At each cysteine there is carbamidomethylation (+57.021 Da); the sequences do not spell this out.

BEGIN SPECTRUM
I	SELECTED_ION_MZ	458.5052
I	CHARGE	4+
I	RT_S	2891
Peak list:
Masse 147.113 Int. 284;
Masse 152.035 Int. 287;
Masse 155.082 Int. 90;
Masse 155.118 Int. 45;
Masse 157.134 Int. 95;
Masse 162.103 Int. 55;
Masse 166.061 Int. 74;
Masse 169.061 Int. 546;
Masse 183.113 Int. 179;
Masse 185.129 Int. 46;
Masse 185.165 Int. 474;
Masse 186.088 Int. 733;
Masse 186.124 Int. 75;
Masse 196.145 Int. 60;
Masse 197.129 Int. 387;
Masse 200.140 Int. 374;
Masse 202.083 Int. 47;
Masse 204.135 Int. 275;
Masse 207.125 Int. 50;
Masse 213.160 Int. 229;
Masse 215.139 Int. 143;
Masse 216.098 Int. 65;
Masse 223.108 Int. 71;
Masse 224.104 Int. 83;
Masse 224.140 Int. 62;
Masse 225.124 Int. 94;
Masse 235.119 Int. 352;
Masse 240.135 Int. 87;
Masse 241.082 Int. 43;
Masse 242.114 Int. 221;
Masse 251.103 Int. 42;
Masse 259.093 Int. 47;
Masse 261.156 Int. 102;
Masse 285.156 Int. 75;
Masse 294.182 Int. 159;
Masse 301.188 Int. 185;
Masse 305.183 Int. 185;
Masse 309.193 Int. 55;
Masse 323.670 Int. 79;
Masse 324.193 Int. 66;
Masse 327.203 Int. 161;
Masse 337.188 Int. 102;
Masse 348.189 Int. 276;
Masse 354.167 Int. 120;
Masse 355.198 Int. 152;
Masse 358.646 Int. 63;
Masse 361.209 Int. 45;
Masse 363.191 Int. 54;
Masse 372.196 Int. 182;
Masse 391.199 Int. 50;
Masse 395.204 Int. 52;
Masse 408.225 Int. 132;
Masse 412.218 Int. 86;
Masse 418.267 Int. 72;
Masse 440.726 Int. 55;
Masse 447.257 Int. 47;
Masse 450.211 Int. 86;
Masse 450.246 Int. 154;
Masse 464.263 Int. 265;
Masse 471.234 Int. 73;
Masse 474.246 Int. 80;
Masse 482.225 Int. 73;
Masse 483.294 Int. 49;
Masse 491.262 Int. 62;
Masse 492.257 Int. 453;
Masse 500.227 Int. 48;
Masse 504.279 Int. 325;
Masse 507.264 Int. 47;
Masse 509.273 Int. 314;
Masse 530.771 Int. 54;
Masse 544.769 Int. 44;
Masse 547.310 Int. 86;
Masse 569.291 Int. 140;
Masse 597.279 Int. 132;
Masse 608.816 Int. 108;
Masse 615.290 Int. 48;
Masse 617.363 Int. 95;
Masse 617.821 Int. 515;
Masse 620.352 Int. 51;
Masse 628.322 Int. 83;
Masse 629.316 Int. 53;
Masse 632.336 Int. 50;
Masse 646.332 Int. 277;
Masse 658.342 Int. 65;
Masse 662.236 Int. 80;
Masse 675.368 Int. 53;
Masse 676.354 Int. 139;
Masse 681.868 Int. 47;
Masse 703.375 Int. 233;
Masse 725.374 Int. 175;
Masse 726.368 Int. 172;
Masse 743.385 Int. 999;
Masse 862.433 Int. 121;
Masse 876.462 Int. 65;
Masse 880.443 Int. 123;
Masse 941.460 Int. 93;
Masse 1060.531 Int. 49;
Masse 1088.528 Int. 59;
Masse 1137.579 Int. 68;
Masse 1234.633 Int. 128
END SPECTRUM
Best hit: GQVLAKPGSIHPHTNFK (99%)
Mass error: +0.9 ppm
Explained intensity: 46%
Backbone bonds with an ion: 12 of 16
Source protein: Elongation factor Tu (tuf, Q8R603)
Residues: 290-306
Species: Fusobacterium nucleatum
Observed mass: 1829.992 Da
Order taken from the database: G1-Q2, L4-A5, G8-I10
Peak identities:
147.113,y1
294.182,y2
408.225,y3
509.273,y4
646.332,y5
323.670,y5 2+
743.385,y6
372.196,y6 2+
880.443,y7
440.726,y7 2+
1137.579,y10
569.291,y10 2+
1234.633,y11
617.821,y11 2+
412.218,y11 3+
681.868,y12 2+
186.088,b2
285.156,b3
391.199,y3-NH3
491.262,y4-H2O
628.322,y5-H2O
725.374,y6-H2O
363.191,y6-H2O 2+
862.433,y7-H2O
608.816,y11-H2O 2+
169.061,b2-NH3
224.104,int(PGS-H2O)
242.114,int(PGS)
355.198,int(PGSI)
395.204,int(GSIH)
450.211,int(PHTN)
492.257,int(PGSIH)
500.227,int(HTNF)
597.279,int(PHTNF)

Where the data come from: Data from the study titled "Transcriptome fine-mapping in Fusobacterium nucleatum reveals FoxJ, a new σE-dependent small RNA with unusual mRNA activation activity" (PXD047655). In terms of species, the sample is from Fusobacterium nucleatum subsp. nucleatum ATCC 23726. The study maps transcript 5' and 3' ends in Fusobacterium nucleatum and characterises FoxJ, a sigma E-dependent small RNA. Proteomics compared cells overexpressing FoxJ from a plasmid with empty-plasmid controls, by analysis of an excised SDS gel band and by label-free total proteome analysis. The digestion used trypsin. MS2 spectra: HCD, acquired on Orbitrap Fusion.